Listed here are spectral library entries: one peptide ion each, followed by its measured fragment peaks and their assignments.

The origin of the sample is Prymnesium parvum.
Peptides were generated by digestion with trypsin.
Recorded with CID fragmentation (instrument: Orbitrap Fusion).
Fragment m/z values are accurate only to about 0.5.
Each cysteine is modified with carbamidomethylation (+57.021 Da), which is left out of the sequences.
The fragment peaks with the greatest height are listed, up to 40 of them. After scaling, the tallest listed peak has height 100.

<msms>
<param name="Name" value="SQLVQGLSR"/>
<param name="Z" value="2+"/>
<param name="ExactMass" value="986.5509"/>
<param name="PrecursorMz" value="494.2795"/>
<mz>171.16 175.07 181.12 199.23 216.05 262.16 270.11 284.17 289.18 294.12 329.19 409.32 423.25 428.27 429.18 432.31 433.28 445.90 462.19 476.62 477.19 477.76 484.88 485.62 486.42 547.31 548.28 556.41 560.28 561.40 604.30 605.32 659.39 660.42 703.52 717.41 718.44 772.54 773.52 817.48</mz>
<intensity>4 4 4 4 25 11 6 6 5 5 18 6 4 19 5 17 5 4 4 4 9 4 4 100 5 4 8 6 22 5 6 4 18 7 4 4 7 35 18 7</intensity>
<ann>"" "y1" "" "b2-NH3" "b2" "y2" "" "" "" "" "b3" "" "" "b4" "b4 isotope" "y4" "y4 isotope" "" "" "" "" "" "" "prec-H2O++" "" "" "" "b5" "y5" "y5 isotope" "" "" "y6" "y6 isotope" "" "" "" "y7" "y7 isotope" ""</ann>
</msms>
Estimated confidence: 99%

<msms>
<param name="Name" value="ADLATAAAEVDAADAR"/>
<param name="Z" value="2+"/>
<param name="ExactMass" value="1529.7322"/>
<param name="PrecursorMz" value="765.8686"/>
<mz>246.18 272.17 361.16 432.20 472.26 503.29 525.28 543.28 596.21 613.89 614.33 618.33 633.70 667.30 685.36 717.41 732.69 738.21 747.39 747.72 754.01 756.31 756.88 796.43 814.45 846.44 895.46 913.50 917.47 961.47 988.50 990.41 1028.50 1059.50 1099.63 1152.63 1160.61 1170.56 1259.61 1356.70</mz>
<intensity>30 17 32 31 16 42 16 22 20 10 40 76 9 27 56 61 10 15 13 11 17 17 69 19 43 99 16 47 100 10 90 11 18 41 16 11 28 36 9 12</intensity>
<ann>"y2" "a3" "y3" "y4" "b5" "y5" "b6-H2O" "b6" "b7-H2O" "" "b7" "y6" "" "b8-H2O" "b8" "y7" "" "" "" "" "" "" "prec-H2O++" "b9-H2O" "b9" "y8" "b10-H2O" "b10" "y9" "" "y10" "" "b11" "y11" "b12" "b13-H2O" "y12" "b13" "" "b15"</ann>
</msms>
Estimated confidence: 99%

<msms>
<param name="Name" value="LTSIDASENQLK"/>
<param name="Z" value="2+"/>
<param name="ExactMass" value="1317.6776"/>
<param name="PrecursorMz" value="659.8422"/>
<mz>215.10 272.11 284.25 316.13 375.26 387.26 401.27 443.23 502.28 503.28 532.30 539.14 543.82 574.28 583.30 601.43 615.31 616.20 623.32 624.32 628.17 631.45 632.36 637.24 642.19 642.77 643.29 650.87 651.42 718.40 789.47 818.42 891.42 892.39 904.45 905.40 1017.50 1104.52 1104.91 1105.52</mz>
<intensity>12 12 9 7 9 10 8 8 15 15 7 9 11 17 11 10 10 12 7 9 10 15 54 12 90 7 15 100 74 39 19 9 10 12 49 15 7 19 10 12</intensity>
<ann>"b2" "" "b3-H2O" "" "" "a4" "" "" "y4" "" "" "" "y10-H2O++" "" "b6-H2O" "b6" "" "" "" "" "" "y5" "" "" "" "" "" "prec-H2O++" "" "y6" "y7" "" "" "" "y8" "y8 isotope" "y9" "y10" "" ""</ann>
</msms>
Estimated confidence: 99%

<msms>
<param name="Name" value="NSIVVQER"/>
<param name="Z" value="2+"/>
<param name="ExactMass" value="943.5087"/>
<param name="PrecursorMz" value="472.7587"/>
<mz>147.14 157.12 174.12 175.13 185.23 202.06 213.24 242.21 243.14 260.22 297.20 304.28 315.11 326.24 373.33 397.16 414.24 428.27 429.15 432.24 437.54 442.25 442.74 446.33 454.28 455.29 463.19 463.74 464.24 503.30 513.34 517.36 531.30 587.29 588.28 616.31 630.00 630.40 743.48 760.41</mz>
<intensity>6 6 6 8 9 16 19 9 7 35 13 5 60 5 5 5 32 5 5 23 8 9 5 5 13 19 13 71 21 12 10 5 46 8 5 7 7 100 35 8</intensity>
<ann>"" "y1-H2O" "a2" "y1" "" "b2" "" "" "" "" "b3-H2O" "y2" "b3" "" "" "b4-NH3" "b4" "" "" "y3" "" "" "" "" "" "" "" "prec-H2O++" "" "" "b5" "" "y4" "" "" "" "" "y5" "y6" ""</ann>
</msms>
Estimated confidence: 99%

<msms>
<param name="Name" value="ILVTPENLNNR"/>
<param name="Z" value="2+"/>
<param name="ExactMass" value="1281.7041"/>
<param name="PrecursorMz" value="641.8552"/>
<mz>199.21 227.16 281.26 296.12 326.24 328.29 399.54 403.08 409.37 413.10 427.36 428.70 429.27 478.19 479.19 484.30 485.18 528.76 529.20 585.37 593.35 615.16 616.14 624.27 632.77 633.30 633.95 650.36 651.38 781.32 782.43 852.24 856.48 857.42 957.54 958.50 1056.59 1057.41 1057.74 1098.44</mz>
<intensity>14 35 5 6 26 6 5 8 13 8 36 20 7 5 11 20 8 18 8 6 5 6 6 11 22 59 6 23 11 24 14 6 100 41 67 27 39 12 6 5</intensity>
<ann>"a2" "b2" "" "" "b3" "" "" "y3" "b4-H2O" "" "b4" "y7++" "" "" "y8++" "" "" "y9++" "" "y10++" "" "" "" "" "" "prec-H2O++" "" "" "" "" "" "" "y7" "y7 isotope" "y8" "y8 isotope" "y9" "y9 isotope" "" ""</ann>
</msms>
Estimated confidence: 99%